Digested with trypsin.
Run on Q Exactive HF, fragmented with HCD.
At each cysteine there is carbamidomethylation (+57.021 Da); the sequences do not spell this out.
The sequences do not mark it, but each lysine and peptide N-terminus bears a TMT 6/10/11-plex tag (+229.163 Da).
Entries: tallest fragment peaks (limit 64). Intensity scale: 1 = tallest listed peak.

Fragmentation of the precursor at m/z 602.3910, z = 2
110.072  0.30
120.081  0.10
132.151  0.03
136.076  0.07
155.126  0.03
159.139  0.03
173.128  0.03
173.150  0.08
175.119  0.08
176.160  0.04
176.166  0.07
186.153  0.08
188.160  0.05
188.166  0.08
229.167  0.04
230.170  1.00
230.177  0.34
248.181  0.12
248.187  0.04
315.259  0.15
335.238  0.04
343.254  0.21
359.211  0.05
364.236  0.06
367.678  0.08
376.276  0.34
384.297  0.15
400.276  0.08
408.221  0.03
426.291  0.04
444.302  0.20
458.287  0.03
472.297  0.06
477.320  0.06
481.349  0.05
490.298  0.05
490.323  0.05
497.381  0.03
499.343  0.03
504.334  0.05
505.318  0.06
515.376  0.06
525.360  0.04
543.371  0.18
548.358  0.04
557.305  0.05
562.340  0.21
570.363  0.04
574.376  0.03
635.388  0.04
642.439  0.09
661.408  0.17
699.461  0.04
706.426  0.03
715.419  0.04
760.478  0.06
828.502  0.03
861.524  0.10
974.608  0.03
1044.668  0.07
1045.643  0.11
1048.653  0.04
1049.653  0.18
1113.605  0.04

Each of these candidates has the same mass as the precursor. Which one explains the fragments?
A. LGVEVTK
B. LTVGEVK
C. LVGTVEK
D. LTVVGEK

Choice D, LTVVGEK.

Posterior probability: 0.99
Peak assignments:
  230.17 whole tag
  376.28 y1
  562.34 y3
  343.25 b1
  444.30 b2
  543.37 b3
  661.41 y4
  315.26 a1
  861.52 y6
  642.44 b4
  515.38 a3
  505.32 y2
  760.48 y5
  699.46 b5
  426.29 b2-H2O
  525.36 b3-H2O
  828.50 b6